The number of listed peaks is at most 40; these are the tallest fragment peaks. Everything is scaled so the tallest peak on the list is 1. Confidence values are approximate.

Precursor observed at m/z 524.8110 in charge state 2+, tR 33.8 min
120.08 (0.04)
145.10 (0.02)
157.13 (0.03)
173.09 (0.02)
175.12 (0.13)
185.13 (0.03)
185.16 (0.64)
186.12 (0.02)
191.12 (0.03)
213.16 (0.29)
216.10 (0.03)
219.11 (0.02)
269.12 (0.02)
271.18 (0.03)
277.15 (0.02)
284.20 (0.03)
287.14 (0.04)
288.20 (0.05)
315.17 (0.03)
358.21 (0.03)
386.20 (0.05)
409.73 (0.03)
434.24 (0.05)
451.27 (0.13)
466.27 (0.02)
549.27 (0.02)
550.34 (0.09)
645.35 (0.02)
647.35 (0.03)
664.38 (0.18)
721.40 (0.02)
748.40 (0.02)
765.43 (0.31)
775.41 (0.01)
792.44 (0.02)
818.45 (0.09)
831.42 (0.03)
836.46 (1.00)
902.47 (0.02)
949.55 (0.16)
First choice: VLATNVYLR (secure)
Mods: none
Calculated mass: 1047.6077 Da
Precursor mass error: -0.2 ppm
Share of listed intensity explained: 93%
Fragment ions: 175.12 is y1 | 288.20 is y2 | 451.27 is y3 | 550.34 is y4 | 664.38 is y5 | 765.43 is y6 | 836.46 is y7 | 949.55 is y8 | 213.16 is b2 | 284.20 is b3 | 271.18 is y2-NH3 | 434.24 is y3-NH3 | 647.35 is y5-NH3 | 748.40 is y6-NH3 | 818.45 is y7-H2O | 409.73 is y7-H2O++ | 466.27 is y8-H2O++ | 185.16 is a2 | 145.10 is int AT-CO | 157.13 is int LA-CO | 173.09 is int AT | 185.13 is int LA | 216.10 is int TN | 269.12 is int ATN-H2O | 277.15 is int YL | 287.14 is int ATN | 315.17 is int TNV | 386.20 is int ATNV

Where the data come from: The sample: run type: standard. Fragmentation | HCD. Sample: chemically synthesised peptides.